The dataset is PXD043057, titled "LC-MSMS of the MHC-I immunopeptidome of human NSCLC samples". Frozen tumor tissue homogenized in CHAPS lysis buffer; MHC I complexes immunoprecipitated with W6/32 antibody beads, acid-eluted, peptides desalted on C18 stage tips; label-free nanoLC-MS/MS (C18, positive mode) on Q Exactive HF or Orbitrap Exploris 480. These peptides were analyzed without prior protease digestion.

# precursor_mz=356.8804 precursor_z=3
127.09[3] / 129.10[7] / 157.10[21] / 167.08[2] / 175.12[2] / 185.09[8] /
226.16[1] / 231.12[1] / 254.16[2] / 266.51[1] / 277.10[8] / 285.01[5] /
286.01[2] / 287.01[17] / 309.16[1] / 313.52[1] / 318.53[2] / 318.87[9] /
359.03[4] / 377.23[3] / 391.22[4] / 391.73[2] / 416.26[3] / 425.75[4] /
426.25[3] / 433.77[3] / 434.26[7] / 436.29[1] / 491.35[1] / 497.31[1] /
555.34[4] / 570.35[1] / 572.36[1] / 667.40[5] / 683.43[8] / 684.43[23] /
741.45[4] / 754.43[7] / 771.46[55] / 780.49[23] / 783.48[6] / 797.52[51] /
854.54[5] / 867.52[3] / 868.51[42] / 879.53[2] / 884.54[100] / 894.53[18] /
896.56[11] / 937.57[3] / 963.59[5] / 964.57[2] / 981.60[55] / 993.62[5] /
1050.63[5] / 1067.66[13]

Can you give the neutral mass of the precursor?
The value is 1067.619 Da, the product of (m/z − 1.00728) and 3.

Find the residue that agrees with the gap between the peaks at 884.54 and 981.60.
Taking the difference yields 97.06, in agreement with proline (P), residue mass 97.05.

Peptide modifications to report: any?
Modifications to report: none.

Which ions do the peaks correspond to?
mz,ion
416.26,y3
572.36,y4
797.52,y6
266.51,y6^3
884.54,y7
981.60,y8
185.09,b2
391.22,b7^2
555.34,y4-17
683.43,y5-17
780.49,y6-17
867.52,y7-17
433.77,y7-18^2
434.26,y7-17^2
963.59,y8-18
964.57,y8-17
167.08,b2-18
157.10,a2
226.16,int. PK

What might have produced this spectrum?
1. SPSPKRQRL - firm, 99%